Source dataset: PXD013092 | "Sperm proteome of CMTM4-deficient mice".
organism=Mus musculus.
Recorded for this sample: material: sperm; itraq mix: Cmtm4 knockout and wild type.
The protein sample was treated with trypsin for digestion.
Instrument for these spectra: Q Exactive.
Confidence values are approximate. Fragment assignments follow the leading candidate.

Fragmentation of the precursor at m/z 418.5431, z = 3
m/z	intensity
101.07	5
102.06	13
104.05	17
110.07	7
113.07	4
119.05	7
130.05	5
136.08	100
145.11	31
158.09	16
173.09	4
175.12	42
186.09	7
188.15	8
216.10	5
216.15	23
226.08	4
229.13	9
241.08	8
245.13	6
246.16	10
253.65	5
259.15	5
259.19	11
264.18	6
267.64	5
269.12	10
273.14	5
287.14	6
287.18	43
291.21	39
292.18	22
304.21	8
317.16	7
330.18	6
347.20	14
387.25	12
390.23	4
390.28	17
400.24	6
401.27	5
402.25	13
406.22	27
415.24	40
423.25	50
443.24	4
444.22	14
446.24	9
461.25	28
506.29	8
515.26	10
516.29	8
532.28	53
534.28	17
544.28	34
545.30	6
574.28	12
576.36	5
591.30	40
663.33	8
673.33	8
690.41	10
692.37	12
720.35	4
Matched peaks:
  175.12 y1
  246.16 y2
  347.20 y3
  461.25 y4
  532.28 y5
  663.33 y6
  720.35 y7
  292.18 b1
  406.22 b2
  534.28 b3
  591.30 b4
  158.09 y1-NH3
  229.13 y2-NH3
  330.18 y3-NH3
  443.24 y4-H2O
  444.22 y4-NH3
  515.26 y5-NH3
  574.28 b4-NH3
  264.18 a1
  506.29 a3
  269.12 internal-ANT-H2O
  287.14 internal-ANT
  101.07 Q immonium
  104.05 M immonium
  145.11 tag ion
Potential peptides:
- [+144.1021]-FNQGMANTAR [99%]
PTMs: an iTRAQ 4-plex tag on the N-terminus
Theoretical neutral mass: 1252.6104 Da
Explained intensity: 42%
Backbone bonds with an ion: 9 of 9
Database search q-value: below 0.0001
Protein: Protein disulfide isomerase Creld2 (Creld2, Q9CYA0)
Protein positions: 39-48
Precursor neutral mass: 1252.607 Da
Order taken from the database: none